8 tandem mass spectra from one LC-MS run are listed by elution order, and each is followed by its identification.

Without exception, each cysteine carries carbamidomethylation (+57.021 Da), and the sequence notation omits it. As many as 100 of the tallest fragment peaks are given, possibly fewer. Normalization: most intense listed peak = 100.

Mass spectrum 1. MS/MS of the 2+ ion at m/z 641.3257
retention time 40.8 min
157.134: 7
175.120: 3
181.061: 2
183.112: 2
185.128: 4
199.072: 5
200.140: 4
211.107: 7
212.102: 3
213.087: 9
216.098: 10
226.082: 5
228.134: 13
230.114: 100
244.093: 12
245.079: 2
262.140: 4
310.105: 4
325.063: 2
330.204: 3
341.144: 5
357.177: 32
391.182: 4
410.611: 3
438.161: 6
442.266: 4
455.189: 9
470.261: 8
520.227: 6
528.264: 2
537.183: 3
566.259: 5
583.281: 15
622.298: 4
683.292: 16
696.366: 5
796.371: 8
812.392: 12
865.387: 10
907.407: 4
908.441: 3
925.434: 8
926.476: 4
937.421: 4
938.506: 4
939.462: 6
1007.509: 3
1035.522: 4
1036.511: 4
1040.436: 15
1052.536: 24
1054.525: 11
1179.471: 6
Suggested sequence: INEIKPGDANPN (prob. 85%)
Matched intensity: 60%
Peak identities: [(230.114, "y2+"), (812.392, "y8+"), (1054.525, "y10+"), (228.134, "b2+"), (357.177, "b3+"), (470.261, "b4+"), (1052.536, "b10+"), (212.102, "y2-H2O+"), (213.087, "y2-NH3+"), (908.441, "y9-NH3+"), (1036.511, "y10-H2O+"), (211.107, "b2-NH3+"), (200.140, "a2+"), (442.266, "a4+"), (216.098, "NE-CO internal"), (226.082, "NE-H2O internal"), (244.093, "NE internal"), (341.144, "PGDA internal"), (455.189, "PGDAN internal")]

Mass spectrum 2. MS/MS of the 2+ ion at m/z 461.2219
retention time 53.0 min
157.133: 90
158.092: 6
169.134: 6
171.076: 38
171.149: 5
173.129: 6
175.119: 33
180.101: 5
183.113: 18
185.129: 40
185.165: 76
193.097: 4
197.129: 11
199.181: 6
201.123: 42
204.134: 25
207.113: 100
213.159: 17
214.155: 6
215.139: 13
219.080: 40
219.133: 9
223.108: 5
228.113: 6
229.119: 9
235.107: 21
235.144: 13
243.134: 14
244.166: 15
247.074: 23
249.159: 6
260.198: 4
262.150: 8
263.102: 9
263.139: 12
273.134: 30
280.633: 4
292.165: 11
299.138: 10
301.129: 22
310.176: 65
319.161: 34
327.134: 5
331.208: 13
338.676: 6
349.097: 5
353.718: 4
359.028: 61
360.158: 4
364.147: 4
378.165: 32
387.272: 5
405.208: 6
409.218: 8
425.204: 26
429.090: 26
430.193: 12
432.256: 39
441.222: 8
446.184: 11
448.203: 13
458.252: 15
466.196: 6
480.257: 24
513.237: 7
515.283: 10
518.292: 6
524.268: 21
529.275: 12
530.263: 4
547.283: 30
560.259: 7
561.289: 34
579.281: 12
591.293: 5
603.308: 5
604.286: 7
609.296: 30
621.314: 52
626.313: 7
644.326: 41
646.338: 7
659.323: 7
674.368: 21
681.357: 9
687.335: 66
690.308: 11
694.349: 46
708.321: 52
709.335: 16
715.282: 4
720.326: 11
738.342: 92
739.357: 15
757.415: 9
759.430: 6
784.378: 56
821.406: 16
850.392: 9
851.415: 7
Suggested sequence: AYYVDYK (prob. 85%)
Matched intensity: 16%
Peak identities: [(310.176, "y2+"), (425.204, "y3+"), (524.268, "y4+"), (687.335, "y5+"), (850.392, "y6+"), (235.107, "b2+"), (292.165, "y2-H2O+"), (207.113, "a2+")]

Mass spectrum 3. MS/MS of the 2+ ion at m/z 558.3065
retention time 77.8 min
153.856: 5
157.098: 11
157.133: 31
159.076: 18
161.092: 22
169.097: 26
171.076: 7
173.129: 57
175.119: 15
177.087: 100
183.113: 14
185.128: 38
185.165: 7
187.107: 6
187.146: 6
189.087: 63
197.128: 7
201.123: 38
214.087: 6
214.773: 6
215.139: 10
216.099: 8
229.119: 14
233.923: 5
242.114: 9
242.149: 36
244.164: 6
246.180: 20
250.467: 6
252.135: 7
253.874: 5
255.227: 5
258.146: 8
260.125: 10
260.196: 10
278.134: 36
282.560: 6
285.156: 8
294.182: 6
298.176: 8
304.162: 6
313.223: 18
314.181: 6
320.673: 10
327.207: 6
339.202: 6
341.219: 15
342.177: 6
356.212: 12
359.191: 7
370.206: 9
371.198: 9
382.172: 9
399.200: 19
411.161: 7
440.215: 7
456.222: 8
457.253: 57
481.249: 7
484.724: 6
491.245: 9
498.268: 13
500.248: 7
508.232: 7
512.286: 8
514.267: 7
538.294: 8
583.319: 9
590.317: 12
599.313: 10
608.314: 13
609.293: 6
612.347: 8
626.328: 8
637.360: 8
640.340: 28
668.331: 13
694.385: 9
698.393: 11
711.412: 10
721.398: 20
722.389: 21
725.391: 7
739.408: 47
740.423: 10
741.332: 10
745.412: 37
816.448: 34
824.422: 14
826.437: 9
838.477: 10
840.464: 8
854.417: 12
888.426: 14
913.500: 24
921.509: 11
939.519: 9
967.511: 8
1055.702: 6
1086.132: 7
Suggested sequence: IAGVGGQGVVTSA (prob. 99%)
Matched intensity: 34%
Peak identities: [(177.087, "y2+"), (278.134, "y3+"), (185.128, "b2+"), (242.149, "b3+"), (341.219, "b4+"), (583.319, "b7+"), (640.340, "b8+"), (739.408, "b9+"), (838.477, "b10+"), (939.519, "b11+"), (159.076, "y2-H2O+"), (260.125, "y3-H2O+"), (359.191, "y4-H2O+"), (721.398, "b9-H2O+"), (722.389, "b9-NH3+"), (921.509, "b11-H2O+"), (157.133, "a2+"), (313.223, "a4+"), (612.347, "a8+"), (711.412, "a9+"), (285.156, "QGV internal"), (342.177, "VGGQ internal")]

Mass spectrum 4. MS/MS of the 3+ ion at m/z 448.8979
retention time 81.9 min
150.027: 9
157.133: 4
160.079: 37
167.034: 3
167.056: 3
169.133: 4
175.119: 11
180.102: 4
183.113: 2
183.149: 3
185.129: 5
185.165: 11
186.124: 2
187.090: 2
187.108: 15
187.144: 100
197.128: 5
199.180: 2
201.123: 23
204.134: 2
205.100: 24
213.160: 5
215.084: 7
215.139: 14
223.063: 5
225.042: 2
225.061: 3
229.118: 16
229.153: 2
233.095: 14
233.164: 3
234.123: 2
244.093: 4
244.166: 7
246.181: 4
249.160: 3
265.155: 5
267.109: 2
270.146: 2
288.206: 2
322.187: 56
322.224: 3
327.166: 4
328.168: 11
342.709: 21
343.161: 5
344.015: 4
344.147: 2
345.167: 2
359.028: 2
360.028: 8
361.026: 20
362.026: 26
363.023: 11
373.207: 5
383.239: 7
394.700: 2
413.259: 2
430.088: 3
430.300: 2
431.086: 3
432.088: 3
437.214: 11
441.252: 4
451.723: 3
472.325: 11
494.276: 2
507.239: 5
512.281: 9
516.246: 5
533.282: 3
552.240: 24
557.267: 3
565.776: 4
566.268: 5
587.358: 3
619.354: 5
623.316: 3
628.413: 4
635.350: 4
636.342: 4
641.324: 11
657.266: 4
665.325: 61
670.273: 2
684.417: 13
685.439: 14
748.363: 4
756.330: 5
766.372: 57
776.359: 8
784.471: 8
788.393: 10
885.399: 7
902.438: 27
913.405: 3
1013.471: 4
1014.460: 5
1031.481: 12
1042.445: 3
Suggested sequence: TIVENFEEHVK (prob. 99%)
Matched intensity: 26%
Peak identities: [(246.181, "y2+"), (383.239, "y3+"), (512.281, "y4+"), (641.324, "y5+"), (788.393, "y6+"), (394.700, "y6++"), (902.438, "y7+"), (451.723, "y7++"), (1031.481, "y8+"), (516.246, "y8++"), (565.776, "y9++"), (215.139, "b2+"), (229.153, "y2-NH3+"), (494.276, "y4-H2O+"), (623.316, "y5-H2O+"), (1013.471, "y8-H2O+"), (1014.460, "y8-NH3+"), (507.239, "y8-H2O++"), (557.267, "y9-NH3++"), (197.128, "b2-H2O+"), (187.144, "a2+"), (343.161, "VEN internal")]

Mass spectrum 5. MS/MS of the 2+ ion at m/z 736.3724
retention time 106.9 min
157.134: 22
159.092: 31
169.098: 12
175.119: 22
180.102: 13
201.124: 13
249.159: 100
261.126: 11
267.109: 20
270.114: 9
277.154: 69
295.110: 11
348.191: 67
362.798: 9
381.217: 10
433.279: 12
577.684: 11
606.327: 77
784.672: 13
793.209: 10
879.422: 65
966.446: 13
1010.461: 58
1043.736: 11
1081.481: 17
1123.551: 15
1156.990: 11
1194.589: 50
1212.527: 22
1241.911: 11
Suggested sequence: YIAIMGSEPQFSK with an M+1 precursor (prob. 99%)
Matched intensity: 63%
Peak identities: [(381.217, "y3+"), (606.327, "y5+"), (879.422, "y8+"), (1010.461, "y9+"), (1123.551, "y10+"), (1194.589, "y11+"), (277.154, "b2+"), (348.191, "b3+"), (249.159, "a2+")]

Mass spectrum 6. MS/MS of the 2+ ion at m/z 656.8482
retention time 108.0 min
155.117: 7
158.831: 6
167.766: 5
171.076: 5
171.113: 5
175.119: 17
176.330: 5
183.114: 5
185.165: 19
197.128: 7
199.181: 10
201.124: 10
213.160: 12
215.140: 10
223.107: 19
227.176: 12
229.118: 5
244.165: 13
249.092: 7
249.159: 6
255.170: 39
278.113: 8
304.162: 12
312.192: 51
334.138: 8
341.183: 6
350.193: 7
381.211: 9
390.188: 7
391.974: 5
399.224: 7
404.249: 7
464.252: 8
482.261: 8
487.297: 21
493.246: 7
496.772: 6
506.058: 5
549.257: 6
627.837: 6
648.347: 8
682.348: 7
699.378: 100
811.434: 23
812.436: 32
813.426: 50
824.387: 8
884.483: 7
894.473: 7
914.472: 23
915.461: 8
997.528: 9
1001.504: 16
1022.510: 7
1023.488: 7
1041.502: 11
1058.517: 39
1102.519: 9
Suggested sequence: (+27.99)-IIGSTNPDNVVR (prob. 85%)
Matched intensity: 54%
Peak identities: [(175.119, "y1+"), (487.297, "y4+"), (699.378, "y6+"), (350.193, "y6++"), (813.426, "y7+"), (914.472, "y8+"), (1001.504, "y9+"), (1058.517, "y10+"), (255.170, "b2+"), (312.192, "b3+"), (399.224, "b4+"), (682.348, "y6-NH3+"), (341.183, "y6-H2O++"), (1041.502, "y10-NH3+"), (381.211, "b4-H2O+"), (482.261, "b5-H2O+"), (227.176, "a2+"), (171.113, "IG internal")]

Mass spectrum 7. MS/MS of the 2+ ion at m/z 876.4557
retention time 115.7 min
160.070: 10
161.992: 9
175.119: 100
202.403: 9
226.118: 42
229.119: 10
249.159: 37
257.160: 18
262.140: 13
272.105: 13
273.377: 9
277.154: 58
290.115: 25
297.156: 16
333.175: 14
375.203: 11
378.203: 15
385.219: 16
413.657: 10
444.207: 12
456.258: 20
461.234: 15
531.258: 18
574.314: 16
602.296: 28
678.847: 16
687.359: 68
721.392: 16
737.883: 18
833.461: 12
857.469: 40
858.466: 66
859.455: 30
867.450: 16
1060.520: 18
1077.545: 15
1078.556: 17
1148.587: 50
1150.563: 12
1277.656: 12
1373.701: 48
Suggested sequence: YLTPQAQEVFLQADK with an M+1 precursor (prob. 99%)
Matched intensity: 53%
Peak identities: [(262.140, "y2+"), (333.175, "y3+"), (461.234, "y4+"), (574.314, "y5+"), (721.392, "y6+"), (1077.545, "y9+"), (1148.587, "y10+"), (1373.701, "y12+"), (687.359, "y12++"), (737.883, "y13++"), (277.154, "b2+"), (378.203, "b3+"), (444.207, "y4-NH3+"), (1060.520, "y9-NH3+"), (678.847, "y12-NH3++"), (249.159, "a2+"), (867.450, "parent-NH3++"), (226.118, "PQ internal"), (229.119, "EV internal"), (297.156, "PQA internal"), (1078.556, "y9+ isotope")]

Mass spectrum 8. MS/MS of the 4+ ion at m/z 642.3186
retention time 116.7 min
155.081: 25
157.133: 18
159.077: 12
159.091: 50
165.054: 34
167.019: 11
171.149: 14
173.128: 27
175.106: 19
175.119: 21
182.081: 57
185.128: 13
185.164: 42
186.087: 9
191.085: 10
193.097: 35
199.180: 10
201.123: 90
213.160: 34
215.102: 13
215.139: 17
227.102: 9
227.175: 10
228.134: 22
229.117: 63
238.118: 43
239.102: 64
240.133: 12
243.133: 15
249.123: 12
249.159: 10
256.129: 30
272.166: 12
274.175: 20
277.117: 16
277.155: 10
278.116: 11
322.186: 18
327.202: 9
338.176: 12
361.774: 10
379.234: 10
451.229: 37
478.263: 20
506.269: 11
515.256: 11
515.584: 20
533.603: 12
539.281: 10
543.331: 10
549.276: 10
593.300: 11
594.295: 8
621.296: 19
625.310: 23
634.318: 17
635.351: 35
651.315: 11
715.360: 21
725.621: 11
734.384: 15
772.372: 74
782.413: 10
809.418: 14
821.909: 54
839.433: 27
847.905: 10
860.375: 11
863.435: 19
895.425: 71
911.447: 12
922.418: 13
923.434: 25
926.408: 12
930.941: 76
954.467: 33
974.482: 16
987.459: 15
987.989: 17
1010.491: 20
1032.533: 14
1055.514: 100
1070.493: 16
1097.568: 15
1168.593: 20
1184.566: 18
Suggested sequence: DVVHGVHIHGTNYNVM(+15.99)AIPGTVGY (prob. 90%)
Matched intensity: 36%
Peak identities: [(182.081, "y1+"), (239.102, "y2+"), (338.176, "y3+"), (593.300, "y6+"), (215.102, "b2+"), (451.229, "b4+"), (715.360, "b13++"), (772.372, "b14++"), (515.256, "b14+++"), (821.909, "b15++"), (895.425, "b16++"), (930.941, "b17++"), (625.310, "b12-NH3++"), (922.418, "b17-NH3++"), (1055.514, "b20-H2O++"), (1184.566, "b23-NH3++"), (238.118, "PGT-H2O internal"), (256.129, "PGT internal")]

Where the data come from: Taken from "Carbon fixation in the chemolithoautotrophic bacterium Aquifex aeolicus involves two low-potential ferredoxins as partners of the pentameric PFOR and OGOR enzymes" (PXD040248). This one is from Aquifex aeolicus. Sample conditions: strain: VF5; material: cells; medium: SME mineral medium with thiosulfate under H2/CO2; time: late exponential phase; extract: total protein extract (5% SDS), S-Trap digestion. Proteins were cut into peptides with trypsin. The instrument in this experiment was Q Exactive; ions were fragmented by HCD.